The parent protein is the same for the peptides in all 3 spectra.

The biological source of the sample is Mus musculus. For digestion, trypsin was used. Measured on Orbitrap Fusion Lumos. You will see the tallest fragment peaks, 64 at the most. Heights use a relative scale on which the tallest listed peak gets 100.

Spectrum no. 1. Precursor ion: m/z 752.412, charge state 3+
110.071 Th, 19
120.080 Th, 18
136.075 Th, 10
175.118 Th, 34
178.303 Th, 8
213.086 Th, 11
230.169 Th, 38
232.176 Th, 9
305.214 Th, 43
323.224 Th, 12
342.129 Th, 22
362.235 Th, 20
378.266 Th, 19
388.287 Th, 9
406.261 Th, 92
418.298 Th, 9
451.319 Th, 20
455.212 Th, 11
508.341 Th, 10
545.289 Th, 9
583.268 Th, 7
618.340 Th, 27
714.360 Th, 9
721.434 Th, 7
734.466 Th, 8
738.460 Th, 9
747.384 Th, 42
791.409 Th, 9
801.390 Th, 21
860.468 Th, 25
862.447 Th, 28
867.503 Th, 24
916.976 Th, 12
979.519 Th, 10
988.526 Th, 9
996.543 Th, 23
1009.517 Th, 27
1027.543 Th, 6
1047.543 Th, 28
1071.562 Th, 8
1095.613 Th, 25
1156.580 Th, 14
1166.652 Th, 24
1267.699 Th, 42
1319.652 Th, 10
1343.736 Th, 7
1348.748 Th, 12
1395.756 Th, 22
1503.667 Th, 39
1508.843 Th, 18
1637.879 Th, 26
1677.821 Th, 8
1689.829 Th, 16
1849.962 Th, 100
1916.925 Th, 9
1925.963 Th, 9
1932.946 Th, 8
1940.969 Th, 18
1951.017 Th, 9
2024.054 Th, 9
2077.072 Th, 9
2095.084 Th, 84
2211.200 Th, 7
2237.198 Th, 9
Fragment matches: 175.118 -> y1 | 738.460 -> y3 | 867.503 -> y4 | 996.543 -> y5 | 1095.613 -> y6 | 1166.652 -> y7 | 1267.699 -> y8 | 1395.756 -> y9 | 1508.843 -> y10 | 1637.879 -> y11 | 1849.962 -> y13 | 406.261 -> b1 | 618.340 -> b3 | 747.384 -> b4 | 860.468 -> b5 | 988.526 -> b6 | 721.434 -> y3-NH3 | 979.519 -> y5-NH3 | 916.976 -> y13-NH3 2+ | 1071.562 -> b7-H2O | 378.266 -> a1 | 213.086 -> int(PD) | 342.129 -> int(PDE) | 455.212 -> int(PDEL) | 583.268 -> int(PDELQ) | 305.214 -> intact tag
Peptide: (+304.21)-TPDELQTAVEEMK(+304.21)R [99%]

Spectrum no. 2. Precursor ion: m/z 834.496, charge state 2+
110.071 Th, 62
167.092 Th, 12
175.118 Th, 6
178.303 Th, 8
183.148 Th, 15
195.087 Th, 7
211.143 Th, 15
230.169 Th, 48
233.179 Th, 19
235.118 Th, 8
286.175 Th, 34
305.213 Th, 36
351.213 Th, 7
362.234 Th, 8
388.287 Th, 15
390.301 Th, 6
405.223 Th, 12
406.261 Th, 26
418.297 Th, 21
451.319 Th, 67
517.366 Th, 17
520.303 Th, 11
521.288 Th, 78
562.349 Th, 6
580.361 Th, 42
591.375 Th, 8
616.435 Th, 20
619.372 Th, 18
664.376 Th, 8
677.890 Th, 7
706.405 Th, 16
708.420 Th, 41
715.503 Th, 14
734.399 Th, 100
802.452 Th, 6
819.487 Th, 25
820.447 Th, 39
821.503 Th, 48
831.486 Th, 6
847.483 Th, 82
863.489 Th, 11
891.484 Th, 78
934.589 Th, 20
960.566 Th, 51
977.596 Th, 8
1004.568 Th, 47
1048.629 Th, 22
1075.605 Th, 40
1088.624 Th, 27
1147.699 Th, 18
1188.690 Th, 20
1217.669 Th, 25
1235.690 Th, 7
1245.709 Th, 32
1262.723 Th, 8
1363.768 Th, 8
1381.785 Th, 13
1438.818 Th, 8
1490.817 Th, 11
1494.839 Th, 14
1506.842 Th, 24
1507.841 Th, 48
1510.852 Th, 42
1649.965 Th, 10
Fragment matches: 451.319 -> y1 | 580.361 -> y2 | 708.420 -> y3 | 821.503 -> y4 | 934.589 -> y5 | 1048.629 -> y6 | 1147.699 -> y7 | 1262.723 -> y8 | 406.261 -> b1 | 521.288 -> b2 | 734.399 -> b4 | 847.483 -> b5 | 960.566 -> b6 | 1088.624 -> b7 | 1217.669 -> b8 | 562.349 -> y2-H2O | 1245.709 -> y8-NH3 | 706.405 -> a4 | 819.487 -> a5 | 305.213 -> intact tag
Peptide: (+304.21)-TDVNILQEK(+304.21) [99%]

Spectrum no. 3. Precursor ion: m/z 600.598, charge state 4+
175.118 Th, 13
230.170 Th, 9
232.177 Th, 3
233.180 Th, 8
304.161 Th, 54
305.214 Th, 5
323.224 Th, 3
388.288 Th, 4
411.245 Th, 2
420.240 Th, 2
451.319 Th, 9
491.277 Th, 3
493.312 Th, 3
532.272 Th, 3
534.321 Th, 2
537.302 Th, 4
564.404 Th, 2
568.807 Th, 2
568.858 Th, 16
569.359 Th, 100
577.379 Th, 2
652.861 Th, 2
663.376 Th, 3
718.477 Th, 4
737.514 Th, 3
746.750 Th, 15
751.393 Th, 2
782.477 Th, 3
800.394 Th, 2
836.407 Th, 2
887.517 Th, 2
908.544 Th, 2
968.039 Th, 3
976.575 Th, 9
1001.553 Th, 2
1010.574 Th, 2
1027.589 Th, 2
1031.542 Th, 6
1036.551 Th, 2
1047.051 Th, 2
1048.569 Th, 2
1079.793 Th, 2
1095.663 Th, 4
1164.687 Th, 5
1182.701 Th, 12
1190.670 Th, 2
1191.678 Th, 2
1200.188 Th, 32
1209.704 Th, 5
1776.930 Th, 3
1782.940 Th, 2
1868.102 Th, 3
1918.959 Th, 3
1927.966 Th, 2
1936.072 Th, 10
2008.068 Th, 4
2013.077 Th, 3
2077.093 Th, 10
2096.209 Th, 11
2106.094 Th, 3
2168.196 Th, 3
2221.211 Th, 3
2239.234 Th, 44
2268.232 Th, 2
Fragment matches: 175.118 -> y1 | 304.161 -> y2 | 532.272 -> y4 | 1190.670 -> y7 | 652.861 -> y8 2+ | 737.514 -> b1 | 1095.663 -> b4 | 1209.704 -> b5 | 1868.102 -> b8 | 2096.209 -> b10 | 1200.188 -> precursor 2+ | 887.517 -> int(PK(+304.21)ELD) | 305.214 -> intact tag | 1191.678 -> y7 isotope
Peptide: (+304.21)-K(+304.21)QTENPK(+304.21)ELDER [99%]

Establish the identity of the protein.
Dystrophin (Dmd, P11531).